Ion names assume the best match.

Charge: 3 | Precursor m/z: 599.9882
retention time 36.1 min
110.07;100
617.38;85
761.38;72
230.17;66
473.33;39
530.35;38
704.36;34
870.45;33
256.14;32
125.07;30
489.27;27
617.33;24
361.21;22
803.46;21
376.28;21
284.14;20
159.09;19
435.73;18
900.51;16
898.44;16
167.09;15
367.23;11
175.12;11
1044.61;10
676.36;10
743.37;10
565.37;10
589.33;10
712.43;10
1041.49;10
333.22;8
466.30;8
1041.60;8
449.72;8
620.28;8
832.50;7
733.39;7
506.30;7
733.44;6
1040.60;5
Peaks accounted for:
376.28,y_1
473.33,y_2
530.35,y_3
617.38,y_4
803.46,y_5
900.51,y_6
361.21,b_1
489.27,b_2
617.33,b_3
704.36,b_4
761.38,b_5
898.44,b_6
449.72,b_6^2
743.37,b_5-H2O
333.22,a_1
589.33,a_3
676.36,a_4
733.39,a_5
870.45,a_6
256.14,int. PW-CO
284.14,int. PW
110.07,imm H
159.09,imm W
230.17,tag ion
Best candidate: [TMT6plex]-MQQSGHPWSGPK[TMT6plex] (prob. 99%)
Chemical formula: C74[13C]8H126N20[15N]2O21S; Precursor mass error: +1.7 ppm; Share of listed intensity explained: 81%; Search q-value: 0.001; Source protein: Peroxisomal bifunctional enzyme (EHHADH, Q08426); Species: Homo sapiens; Measured neutral mass: 1796.943 Da

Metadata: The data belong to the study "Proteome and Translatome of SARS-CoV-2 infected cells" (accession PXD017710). The specimen is from Homo sapiens. Methanol/chloroform precipitation, urea lysis, LysC/trypsin digestion, C18 SepPak desalting, TMT labelling, pooling, high-pH reversed-phase fractionation (8 fractions); Q Exactive HF. For digestion, trypsin was used. Instrument: Q Exactive HF (fragmentation by HCD).